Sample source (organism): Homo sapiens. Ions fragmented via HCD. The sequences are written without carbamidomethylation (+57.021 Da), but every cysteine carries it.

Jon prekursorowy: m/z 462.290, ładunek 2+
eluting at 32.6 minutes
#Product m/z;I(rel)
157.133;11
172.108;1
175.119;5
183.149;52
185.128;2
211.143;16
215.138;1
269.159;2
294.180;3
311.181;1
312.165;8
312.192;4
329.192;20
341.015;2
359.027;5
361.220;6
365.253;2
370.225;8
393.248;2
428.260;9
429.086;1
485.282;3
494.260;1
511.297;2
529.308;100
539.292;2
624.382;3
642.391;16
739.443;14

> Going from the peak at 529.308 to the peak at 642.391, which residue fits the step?
The gap amounts to 113.083; the matching residue is leucine or isoleucine (L/I) at residue mass 113.084.

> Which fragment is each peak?
a2 (157.133); y1 (175.119); IP-CO internal (183.149); b2 (185.128); IP internal (211.143); IT internal (215.138); PIT-H2O internal (294.180); y3-H2O (311.181); y3-NH3 (312.165); PIT internal (312.192); y3 (329.192); y7-H2O^2 (361.220); y7^2 (370.225); y4 (428.260); y5-H2O (511.297); y5 (529.308); y6-H2O (624.382); y6 (642.391); y7 (739.443)

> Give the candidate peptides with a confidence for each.
AIPITVPGR (good, 90%)

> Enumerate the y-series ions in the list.
y1, y3, y4, y5, y6 and y7.

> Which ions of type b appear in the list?
b2.